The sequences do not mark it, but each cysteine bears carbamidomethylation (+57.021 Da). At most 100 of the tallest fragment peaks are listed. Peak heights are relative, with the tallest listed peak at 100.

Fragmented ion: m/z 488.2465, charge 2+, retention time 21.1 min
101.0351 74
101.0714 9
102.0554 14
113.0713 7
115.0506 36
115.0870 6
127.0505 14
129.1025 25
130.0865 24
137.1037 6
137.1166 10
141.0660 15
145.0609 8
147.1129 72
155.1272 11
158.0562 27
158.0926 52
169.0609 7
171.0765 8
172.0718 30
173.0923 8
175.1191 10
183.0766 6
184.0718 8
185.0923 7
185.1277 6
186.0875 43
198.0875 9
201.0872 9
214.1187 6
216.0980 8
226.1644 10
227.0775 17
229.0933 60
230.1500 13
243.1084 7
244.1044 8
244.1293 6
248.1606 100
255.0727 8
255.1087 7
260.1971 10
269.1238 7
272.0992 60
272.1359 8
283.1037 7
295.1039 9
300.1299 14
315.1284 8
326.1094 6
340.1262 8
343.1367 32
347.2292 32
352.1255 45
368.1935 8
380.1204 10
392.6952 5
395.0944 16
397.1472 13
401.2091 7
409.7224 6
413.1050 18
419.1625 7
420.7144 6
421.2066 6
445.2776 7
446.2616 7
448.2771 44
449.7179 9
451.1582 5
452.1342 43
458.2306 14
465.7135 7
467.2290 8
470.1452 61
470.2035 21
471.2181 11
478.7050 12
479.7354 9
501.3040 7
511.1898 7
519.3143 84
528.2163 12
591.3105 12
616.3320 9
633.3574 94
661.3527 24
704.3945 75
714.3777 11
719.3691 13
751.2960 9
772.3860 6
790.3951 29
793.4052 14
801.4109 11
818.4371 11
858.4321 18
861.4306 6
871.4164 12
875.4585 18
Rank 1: [Carbamyl]-GGNANATVTK (prob. 0.99)
Chemical formula: C38H66N14O16
Calculated mass: 974.4781 Da
Error: +0.3 ppm
Intensity explained: 55%
Observed mass: 974.478 Da
Order taken from the database: none
Peak annotations: [(101.0351, "b1"), (129.1025, "y1-H2O"), (130.0865, "y1-NH3"), (147.1129, "y1"), (158.0562, "b2"), (158.0926, "NA-CO internal"), (172.0718, "GN internal"), (173.0923, "AT internal"), (186.0875, "NA internal"), (230.1500, "y2-H2O"), (243.1084, "GNA internal"), (244.1044, "a3"), (248.1606, "y2"), (255.0727, "b3-NH3"), (272.0992, "b3"), (300.1299, "NAN internal"), (326.1094, "b4-NH3"), (343.1367, "b4"), (347.2292, "y3"), (401.2091, "y8-NH3++"), (409.7224, "y8++"), (448.2771, "y4"), (479.7354, "prec-NH3++"), (501.3040, "y5-H2O"), (511.1898, "b6-NH3"), (519.3143, "y5"), (528.2163, "b6"), (616.3320, "y6-NH3"), (633.3574, "y6"), (704.3945, "y7"), (801.4109, "y8-NH3"), (818.4371, "y8"), (858.4321, "y9-NH3"), (875.4585, "y9")]

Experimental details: Taxon: Homo sapiens. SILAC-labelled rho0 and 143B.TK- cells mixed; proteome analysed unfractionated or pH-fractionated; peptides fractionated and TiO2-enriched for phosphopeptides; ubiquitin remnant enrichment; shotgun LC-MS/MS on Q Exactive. Conditions of this sample: material: cells; strain: 143B.TK- and its rho0 derivative (mixed); method: SILAC labelling, Q Exactive; silac mix: rho0 cells versus parental 143B.TK- cells. Protein cleavage by trypsin. Spectra were acquired by HCD fragmentation.